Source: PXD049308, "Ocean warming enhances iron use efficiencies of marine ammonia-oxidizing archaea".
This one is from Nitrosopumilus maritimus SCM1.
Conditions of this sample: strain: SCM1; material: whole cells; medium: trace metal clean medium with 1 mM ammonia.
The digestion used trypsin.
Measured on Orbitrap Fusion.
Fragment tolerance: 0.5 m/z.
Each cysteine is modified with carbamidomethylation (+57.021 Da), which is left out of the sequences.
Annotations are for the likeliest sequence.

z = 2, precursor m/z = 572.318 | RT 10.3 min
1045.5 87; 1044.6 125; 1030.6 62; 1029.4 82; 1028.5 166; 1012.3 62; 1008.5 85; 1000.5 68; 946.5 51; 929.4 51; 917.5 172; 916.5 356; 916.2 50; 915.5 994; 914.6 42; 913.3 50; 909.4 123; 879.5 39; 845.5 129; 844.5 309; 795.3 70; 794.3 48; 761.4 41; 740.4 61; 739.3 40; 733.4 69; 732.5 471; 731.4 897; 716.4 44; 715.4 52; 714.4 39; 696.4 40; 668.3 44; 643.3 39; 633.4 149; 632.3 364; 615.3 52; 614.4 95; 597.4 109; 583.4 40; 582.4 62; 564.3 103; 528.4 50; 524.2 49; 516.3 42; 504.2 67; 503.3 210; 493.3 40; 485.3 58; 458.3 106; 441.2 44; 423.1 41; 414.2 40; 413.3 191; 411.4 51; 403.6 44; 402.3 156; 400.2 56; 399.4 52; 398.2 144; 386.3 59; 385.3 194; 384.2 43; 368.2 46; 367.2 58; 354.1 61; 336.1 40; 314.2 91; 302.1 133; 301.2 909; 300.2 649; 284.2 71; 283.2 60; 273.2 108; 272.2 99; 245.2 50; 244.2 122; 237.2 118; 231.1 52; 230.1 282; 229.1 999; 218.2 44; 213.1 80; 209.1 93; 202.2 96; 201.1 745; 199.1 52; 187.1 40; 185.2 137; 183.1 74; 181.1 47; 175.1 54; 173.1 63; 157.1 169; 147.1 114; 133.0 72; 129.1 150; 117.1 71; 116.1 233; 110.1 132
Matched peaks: y1 +K = 147.1 | y3 +PG = 301.2 | y4 +T = 402.3 | y5 +T = 503.3 | y6 +E = 632.3 | y7 +V = 731.4 | y8 +I = 844.5 | y9 +A = 915.5 | y9(2+) = 458.3 | y10 +E = 1044.6 | b2 +VE = 229.1 | b3 +A = 300.2 | b4 +I = 413.3 | y1-H2O = 129.1 | y3-NH3 = 284.2 | y4-H2O = 384.2 | y5-H2O = 485.3 | y6-H2O = 614.4 | a2 = 201.1 | a3 = 272.2 | a4 or y4-NH3 = 385.3 | b4 isotope = 414.2 | y5 isotope = 504.2 | y6 isotope = 633.4 | y7 isotope = 732.5 | y8 isotope = 845.5 | y10 isotope = 1045.5
Proposed peptide: VEAIVETTPGK 99%
PTMs: none | Calculated mass: 1142.6183 Da | Explained intensity: 59% | Bond coverage: 9 of 10 | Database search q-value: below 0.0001 | Protein match: Shikimate kinase (aroK, A9A232) | Protein positions: 32-42 | Organism: Nitrosopumilus maritimus | Observed mass: 1142.621 Da